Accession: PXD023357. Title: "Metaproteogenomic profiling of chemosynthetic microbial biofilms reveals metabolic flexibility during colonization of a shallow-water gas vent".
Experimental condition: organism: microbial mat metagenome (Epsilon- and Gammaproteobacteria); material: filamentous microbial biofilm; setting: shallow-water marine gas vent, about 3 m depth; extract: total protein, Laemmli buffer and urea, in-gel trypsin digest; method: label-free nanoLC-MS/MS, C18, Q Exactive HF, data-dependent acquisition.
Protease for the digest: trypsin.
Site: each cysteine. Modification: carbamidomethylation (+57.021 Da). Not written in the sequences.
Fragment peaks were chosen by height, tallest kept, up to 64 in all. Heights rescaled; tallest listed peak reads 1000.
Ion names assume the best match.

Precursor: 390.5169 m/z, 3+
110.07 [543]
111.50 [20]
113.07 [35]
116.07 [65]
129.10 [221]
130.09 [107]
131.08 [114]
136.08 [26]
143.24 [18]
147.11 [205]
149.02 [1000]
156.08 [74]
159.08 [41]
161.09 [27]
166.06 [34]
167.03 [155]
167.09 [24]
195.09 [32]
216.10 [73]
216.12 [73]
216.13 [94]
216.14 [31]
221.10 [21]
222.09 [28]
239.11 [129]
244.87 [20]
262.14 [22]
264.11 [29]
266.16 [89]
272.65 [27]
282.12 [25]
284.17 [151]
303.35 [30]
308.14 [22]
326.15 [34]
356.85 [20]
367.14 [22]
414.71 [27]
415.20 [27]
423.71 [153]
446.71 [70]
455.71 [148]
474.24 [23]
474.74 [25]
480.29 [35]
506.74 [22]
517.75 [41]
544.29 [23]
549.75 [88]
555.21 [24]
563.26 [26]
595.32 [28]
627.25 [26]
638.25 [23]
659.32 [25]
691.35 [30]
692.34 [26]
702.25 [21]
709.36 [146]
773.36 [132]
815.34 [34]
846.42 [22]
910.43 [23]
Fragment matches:
y1	147.11
y2	284.17
y4	544.29
y4++	272.65
y5	659.32
y6	773.36
y7	910.43
y7++	455.71
y9++	549.75
b2	159.08
y1-H2O	129.10
y1-NH3	130.09
y2-H2O	266.16
y4-CH4SO	480.29
y5-CH4SO	595.32
y6-CH4SO	709.36
y7-CH4SO	846.42
y7-CH4SO++	423.71
y7-H2O++	446.71
y9-CH4SO++	517.75
a2	131.08
internal STH-H2O	308.14
internal STH	326.15
internal HND	367.14
Imm-H	110.07
Peptide candidates:
- ASTHNDM[Oxidation]IHK 0.99
Modifications: oxidation on M7; Theoretical neutral mass: 1168.5295 Da; Error: -0.5 ppm; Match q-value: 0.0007